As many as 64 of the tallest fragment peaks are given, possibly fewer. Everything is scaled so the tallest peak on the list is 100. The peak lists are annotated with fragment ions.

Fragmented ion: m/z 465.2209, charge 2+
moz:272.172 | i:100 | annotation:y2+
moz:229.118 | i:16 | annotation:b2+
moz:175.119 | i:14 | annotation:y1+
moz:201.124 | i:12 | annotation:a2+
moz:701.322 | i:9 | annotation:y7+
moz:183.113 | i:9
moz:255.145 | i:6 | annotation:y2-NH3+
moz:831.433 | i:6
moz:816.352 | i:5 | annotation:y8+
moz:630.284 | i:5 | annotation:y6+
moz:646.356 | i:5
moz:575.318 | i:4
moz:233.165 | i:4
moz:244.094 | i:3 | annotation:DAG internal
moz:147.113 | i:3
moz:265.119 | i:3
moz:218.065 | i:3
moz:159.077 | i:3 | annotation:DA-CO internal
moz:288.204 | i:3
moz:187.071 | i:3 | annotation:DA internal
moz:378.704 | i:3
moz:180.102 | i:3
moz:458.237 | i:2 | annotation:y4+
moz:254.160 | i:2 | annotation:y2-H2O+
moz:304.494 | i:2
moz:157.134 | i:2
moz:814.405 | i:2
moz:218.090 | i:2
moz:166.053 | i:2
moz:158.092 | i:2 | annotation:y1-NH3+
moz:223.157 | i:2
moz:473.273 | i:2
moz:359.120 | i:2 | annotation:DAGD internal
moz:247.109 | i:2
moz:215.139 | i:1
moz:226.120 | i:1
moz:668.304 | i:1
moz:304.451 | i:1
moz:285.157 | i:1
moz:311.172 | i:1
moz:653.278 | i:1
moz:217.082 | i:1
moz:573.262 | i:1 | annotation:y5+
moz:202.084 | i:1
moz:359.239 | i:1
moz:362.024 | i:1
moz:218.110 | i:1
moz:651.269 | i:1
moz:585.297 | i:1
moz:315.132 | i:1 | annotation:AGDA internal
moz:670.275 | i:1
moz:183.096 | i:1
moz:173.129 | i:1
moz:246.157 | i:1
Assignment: LDAGDADPR, high
Modifications: none
Formula: C37H60N12O16
Theoretical neutral mass: 928.4250 Da
Precursor error: +2.4 ppm
Intensity explained: 69%
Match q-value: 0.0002
Source protein: Mitotic interactor and substrate of PLK1 (MISP, Q8IVT2)
Residues: 126-134
Protein's organism: Homo sapiens

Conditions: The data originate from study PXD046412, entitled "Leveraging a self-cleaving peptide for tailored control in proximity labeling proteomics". Taxonomy: Homo sapiens. Recorded for this sample: material: cells; extract: streptavidin pull-down of biotinylated proteins. The proteins underwent trypsin digestion. Analysis was carried out on Q Exactive HF. The software merged each recognised isotope cluster into one peak at charge 1.